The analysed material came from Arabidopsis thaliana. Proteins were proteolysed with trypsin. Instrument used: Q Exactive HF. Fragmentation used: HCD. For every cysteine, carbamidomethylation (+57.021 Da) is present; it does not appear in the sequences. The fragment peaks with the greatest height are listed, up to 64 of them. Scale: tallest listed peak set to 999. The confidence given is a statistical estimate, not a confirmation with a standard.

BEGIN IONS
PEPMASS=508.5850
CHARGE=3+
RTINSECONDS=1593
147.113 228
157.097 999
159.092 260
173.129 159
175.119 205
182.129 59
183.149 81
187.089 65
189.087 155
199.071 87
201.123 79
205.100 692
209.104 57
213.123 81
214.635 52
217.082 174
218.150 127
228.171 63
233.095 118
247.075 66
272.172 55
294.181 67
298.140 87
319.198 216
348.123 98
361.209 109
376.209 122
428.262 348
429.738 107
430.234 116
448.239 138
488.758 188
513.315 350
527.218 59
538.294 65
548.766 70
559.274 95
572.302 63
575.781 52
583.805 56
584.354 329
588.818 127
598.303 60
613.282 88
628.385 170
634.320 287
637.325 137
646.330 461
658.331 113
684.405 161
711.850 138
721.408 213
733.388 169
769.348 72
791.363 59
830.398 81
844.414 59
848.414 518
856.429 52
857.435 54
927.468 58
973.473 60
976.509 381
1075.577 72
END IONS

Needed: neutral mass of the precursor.
The m/z less the proton mass (1.00728), all multiplied by 3, is 1522.733 Da.

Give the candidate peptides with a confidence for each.
TMDTVKDVWETAK (0.99)

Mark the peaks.
ion	m/z
y1+	147.113
Imm-W	159.092
DT-CO internal	189.087
DT-H2O internal	199.071
y2-NH3+	201.123
a2+	205.100
DT internal	217.082
y2+	218.150
VK internal	228.171
b2+	233.095
MD internal	247.075
y3+	319.198
b3+	348.123
y4-H2O+	430.234
y4+	448.239
y8++	488.758
y9++	538.294
y10++	588.818
y5+	634.320
y11-H2O++	637.325
y11++	646.330
y12++	711.850
y6+	733.388
b7+	791.363
y7-H2O+	830.398
y7+	848.414
y8+	976.509
y9+	1075.577